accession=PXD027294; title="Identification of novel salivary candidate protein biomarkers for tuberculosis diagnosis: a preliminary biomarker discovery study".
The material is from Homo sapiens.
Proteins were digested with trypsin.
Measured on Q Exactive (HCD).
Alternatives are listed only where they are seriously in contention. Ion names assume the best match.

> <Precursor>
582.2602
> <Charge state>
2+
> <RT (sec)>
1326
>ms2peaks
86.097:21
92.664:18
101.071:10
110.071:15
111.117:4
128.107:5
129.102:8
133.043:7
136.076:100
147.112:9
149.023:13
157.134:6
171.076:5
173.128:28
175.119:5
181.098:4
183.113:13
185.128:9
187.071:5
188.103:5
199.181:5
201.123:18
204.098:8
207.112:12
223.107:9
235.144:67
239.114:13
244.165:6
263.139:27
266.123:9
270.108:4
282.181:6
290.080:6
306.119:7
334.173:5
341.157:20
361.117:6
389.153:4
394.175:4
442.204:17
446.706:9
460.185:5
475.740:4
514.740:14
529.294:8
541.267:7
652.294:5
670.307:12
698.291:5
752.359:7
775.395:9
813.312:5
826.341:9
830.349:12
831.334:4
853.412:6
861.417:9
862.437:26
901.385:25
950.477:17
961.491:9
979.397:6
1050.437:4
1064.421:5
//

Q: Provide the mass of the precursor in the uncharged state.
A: 1162.506 Da = 2 × (m/z − 1.00728).

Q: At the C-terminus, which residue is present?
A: G (glycine).

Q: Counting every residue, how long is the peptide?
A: 10 residues.

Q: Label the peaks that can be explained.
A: 204.098 -> y2; 341.157 -> y3; 442.204 -> y4; 541.267 -> y5; 670.307 -> y6; 830.349 -> y7; 901.385 -> y8; 263.139 -> b2; 334.173 -> b3; 187.071 -> y2-NH3; 652.294 -> y6-H2O; 813.312 -> y7-NH3; 235.144 -> a2; 173.128 -> int. VT-CO; 183.113 -> int. VT-H2O; 201.123 -> int. VT; 239.114 -> int. TH; 266.123 -> int. HQ; 290.080 -> int. C[Carbamidomethyl]E; 361.117 -> int. AC[Carbamidomethyl]E; 460.185 -> int. AC[Carbamidomethyl]EV; 101.071 -> imm. Q; 110.071 -> imm. H; 133.043 -> imm. C(cam); 136.076 -> imm. Y

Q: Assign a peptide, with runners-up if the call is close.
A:
  VYAC[Carbamidomethyl]EVTHQG [confident]

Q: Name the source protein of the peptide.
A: Immunoglobulin kappa constant (IGKC, P01834), residues 84 to 93; it is shared, with other genes numbering 1.

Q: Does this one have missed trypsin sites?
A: The peptide contains none.

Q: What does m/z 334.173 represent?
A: The peak at m/z 334.173 is the ion b3, which here means the first 3 residues (VYA), charge 1+.

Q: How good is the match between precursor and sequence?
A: The computed m/z is 582.2611; the error is therefore -1.6 ppm.